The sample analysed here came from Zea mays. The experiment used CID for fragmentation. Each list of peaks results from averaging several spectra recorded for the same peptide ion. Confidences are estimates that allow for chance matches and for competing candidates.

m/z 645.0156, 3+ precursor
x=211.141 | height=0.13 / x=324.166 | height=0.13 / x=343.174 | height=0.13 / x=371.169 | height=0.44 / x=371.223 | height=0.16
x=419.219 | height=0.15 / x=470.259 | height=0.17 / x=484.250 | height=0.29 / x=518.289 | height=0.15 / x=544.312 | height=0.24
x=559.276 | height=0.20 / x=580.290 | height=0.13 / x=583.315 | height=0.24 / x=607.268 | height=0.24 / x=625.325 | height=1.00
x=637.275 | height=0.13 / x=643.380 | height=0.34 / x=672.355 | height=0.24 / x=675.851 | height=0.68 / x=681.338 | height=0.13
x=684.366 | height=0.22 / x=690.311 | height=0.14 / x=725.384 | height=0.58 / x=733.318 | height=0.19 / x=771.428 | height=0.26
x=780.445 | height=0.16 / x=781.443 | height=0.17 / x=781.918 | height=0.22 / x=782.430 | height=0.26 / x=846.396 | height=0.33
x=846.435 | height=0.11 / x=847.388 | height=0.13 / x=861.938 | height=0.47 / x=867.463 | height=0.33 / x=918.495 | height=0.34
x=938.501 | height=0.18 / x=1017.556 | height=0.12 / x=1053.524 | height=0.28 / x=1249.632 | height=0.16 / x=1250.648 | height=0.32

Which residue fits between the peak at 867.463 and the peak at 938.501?
Gap: 71.038 | Match: alanine (A) | Residue mass: 71.037

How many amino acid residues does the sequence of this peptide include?
18 residues.

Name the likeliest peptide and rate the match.
PLC(+57.02)IVTPVDASHVQAAVR, 0.99

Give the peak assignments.
* 211.141 = b2
* 324.166 = internal SHV
* 343.174 = a3
* 371.169 = b3
* 484.250 = b4
* 544.312 = y5
* 583.315 = b5
* 607.268 = internal PVDASH
* 625.325 = y12 2+
* 643.380 = y6
* 675.851 = y13 2+
* 684.366 = b6
* 725.384 = y14 2+
* 780.445 = y7
* 781.918 = y15 2+
* 782.430 = y15 2+ isotope
* 861.938 = y16 2+
* 867.463 = y8
* 938.501 = y9
* 1053.524 = y10
* 1249.632 = y12